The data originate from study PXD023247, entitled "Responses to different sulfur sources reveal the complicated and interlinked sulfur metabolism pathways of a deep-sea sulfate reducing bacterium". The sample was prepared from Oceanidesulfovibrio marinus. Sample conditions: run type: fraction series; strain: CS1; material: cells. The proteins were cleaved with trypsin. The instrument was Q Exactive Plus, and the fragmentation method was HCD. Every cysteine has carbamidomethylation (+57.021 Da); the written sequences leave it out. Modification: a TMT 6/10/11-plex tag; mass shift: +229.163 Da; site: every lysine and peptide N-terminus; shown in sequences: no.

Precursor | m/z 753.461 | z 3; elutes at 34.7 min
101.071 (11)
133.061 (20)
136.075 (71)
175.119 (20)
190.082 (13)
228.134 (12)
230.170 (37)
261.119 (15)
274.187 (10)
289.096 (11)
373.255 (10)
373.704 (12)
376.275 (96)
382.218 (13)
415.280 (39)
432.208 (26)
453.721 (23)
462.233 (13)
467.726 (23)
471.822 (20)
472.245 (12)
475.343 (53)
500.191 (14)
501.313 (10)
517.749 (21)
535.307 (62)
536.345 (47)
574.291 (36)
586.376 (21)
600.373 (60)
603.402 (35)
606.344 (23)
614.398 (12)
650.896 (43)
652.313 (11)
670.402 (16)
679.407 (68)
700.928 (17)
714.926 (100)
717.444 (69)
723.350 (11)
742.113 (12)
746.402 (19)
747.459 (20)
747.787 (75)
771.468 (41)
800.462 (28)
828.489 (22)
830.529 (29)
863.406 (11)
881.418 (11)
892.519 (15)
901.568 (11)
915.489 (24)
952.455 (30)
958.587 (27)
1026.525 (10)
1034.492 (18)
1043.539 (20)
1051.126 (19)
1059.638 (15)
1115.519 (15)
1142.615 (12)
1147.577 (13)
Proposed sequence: KLEIEQTGALNQVK
Posterior probability: 99%
Mods: only the fixed ones | Molecular formula: C92[13C]12H179N22[15N]3O29 | Cleavages seen: 11 of 13 | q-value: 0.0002 | Order not shown by the fragments: K1-E3
Interpreted peaks:
101.071 (11) = Imm-Q
133.061 (20) = ?
136.075 (71) = ?
175.119 (20) = ?
190.082 (13) = ?
228.134 (12) = internal-LN
230.170 (37) = whole tag
261.119 (15) = ?
274.187 (10) = ?
289.096 (11) = ?
373.255 (10) = ?
373.704 (12) = ?
376.275 (96) = y1
382.218 (13) = ?
415.280 (39) = b3²⁺
432.208 (26) = ?
453.721 (23) = ?
462.233 (13) = ?
467.726 (23) = ?
471.822 (20) = b4²⁺
472.245 (12) = ?
475.343 (53) = y2
500.191 (14) = ?
501.313 (10) = ?
517.749 (21) = ?
535.307 (62) = ?
536.345 (47) = b5²⁺
574.291 (36) = ?
586.376 (21) = y3-NH3
600.373 (60) = b6²⁺
603.402 (35) = y3
606.344 (23) = ?
614.398 (12) = ?
650.896 (43) = b7²⁺
652.313 (11) = ?
670.402 (16) = b8-H2O²⁺
679.407 (68) = b8²⁺
700.928 (17) = ?
714.926 (100) = b9²⁺
717.444 (69) = y4
723.350 (11) = ?
742.113 (12) = ?
746.402 (19) = ?
747.459 (20) = precursor-H2O³⁺
747.787 (75) = precursor-NH3³⁺
771.468 (41) = b10²⁺
800.462 (28) = ?
828.489 (22) = b11²⁺
830.529 (29) = y5
863.406 (11) = ?
881.418 (11) = ?
892.519 (15) = b12²⁺
901.568 (11) = y6
915.489 (24) = ?
952.455 (30) = ?
958.587 (27) = y7
1026.525 (10) = ?
1034.492 (18) = ?
1043.539 (20) = ?
1051.126 (19) = ?
1059.638 (15) = y8
1115.519 (15) = ?
1142.615 (12) = ?
1147.577 (13) = ?
Likely co-fragmented peptide: GYDSAGTAYVQDGELQVVR (3+, m/z 753.05): y1 175.119, y2 274.187, y3 373.255, y4 501.313, y5 614.398, b4 652.313, b5 723.350, y7 800.462, b7 881.418, y8 915.489, b8 952.455, b9 1115.519, y10 1142.615